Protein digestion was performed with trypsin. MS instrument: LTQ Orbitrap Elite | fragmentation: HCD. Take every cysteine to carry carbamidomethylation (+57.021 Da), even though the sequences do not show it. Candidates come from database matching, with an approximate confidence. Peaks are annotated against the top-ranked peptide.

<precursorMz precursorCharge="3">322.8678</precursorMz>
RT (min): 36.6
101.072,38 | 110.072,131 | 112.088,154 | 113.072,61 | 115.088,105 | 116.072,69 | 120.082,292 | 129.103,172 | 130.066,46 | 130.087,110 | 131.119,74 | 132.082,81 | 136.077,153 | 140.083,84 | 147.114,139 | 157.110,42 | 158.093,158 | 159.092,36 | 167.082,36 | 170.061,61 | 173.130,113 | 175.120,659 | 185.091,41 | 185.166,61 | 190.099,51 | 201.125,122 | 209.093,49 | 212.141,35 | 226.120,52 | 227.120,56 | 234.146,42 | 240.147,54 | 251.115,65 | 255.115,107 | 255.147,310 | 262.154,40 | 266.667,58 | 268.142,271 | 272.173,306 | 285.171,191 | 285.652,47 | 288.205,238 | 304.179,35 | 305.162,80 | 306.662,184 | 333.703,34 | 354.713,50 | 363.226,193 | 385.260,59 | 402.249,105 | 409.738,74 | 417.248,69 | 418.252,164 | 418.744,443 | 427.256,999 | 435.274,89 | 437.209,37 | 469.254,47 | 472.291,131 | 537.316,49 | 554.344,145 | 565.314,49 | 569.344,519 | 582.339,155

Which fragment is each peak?
175.120 = y(1) +R, 272.173 = y(2) +P, 385.260 = y(3) +L, 472.291 = y(4) +S, 569.344 = y(5) +P, 363.226 = y(6)^2 +R, 427.256 = y(7)^2 +Q, 285.171 = y(7)^3, 582.339 = b(5), 157.110 = y(1)-H2O, 158.093 = y(1)-NH3, 255.147 = y(2)-NH3, 354.713 = y(6)-NH3^2, 418.252 = y(7)-H2O^2, 418.744 = y(7)-NH3^2, 565.314 = b(5)-NH3, 554.344 = a(5), 167.082 = int(PS-H2O), 173.130 = int(SL-CO), 185.091 = int(PS), 201.125 = int(SL), 469.254 = int(QRPS), 101.072 = imm(Q), 112.088 = imm(R-NH3)

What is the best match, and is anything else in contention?
1) LQRPSLPR [99%]